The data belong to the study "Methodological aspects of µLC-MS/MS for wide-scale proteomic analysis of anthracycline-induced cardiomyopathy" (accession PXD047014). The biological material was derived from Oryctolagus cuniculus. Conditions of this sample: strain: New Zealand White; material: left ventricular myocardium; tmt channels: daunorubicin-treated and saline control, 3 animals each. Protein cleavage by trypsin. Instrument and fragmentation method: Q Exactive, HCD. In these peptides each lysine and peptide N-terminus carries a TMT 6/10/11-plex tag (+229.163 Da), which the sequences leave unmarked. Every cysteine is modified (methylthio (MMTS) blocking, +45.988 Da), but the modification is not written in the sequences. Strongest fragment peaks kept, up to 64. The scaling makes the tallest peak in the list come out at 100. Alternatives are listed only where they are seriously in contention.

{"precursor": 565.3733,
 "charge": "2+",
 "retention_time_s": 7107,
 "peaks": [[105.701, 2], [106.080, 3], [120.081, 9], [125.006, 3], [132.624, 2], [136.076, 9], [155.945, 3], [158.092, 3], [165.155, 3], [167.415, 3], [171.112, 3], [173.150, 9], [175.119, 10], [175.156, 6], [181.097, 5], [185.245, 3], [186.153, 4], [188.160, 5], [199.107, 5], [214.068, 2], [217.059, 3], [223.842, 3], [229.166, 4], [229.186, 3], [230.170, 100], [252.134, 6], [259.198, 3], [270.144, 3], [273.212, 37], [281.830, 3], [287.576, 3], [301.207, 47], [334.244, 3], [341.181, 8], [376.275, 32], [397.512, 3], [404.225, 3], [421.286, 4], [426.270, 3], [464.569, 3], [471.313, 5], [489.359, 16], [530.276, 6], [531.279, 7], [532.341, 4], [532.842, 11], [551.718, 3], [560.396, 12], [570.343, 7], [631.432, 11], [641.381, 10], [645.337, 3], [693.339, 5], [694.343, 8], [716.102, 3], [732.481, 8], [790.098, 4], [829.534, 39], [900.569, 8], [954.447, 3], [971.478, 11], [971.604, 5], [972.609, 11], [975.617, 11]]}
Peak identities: [(230.170, "cleaved tag"), (252.134, "int. PTA-H2O"), (270.144, "int. PTA"), (273.212, "a1"), (301.207, "b1"), (341.181, "int. PTAA"), (376.275, "y1"), (471.313, "a3"), (489.359, "y2"), (560.396, "y3"), (570.343, "b4"), (631.432, "y4"), (641.381, "b5"), (732.481, "y5"), (829.534, "y6")]
Rank 1: APTAALK (0.99)
Modified residues: only the fixed ones | Calculated mass: 1128.7272 Da | Error: +4.3 ppm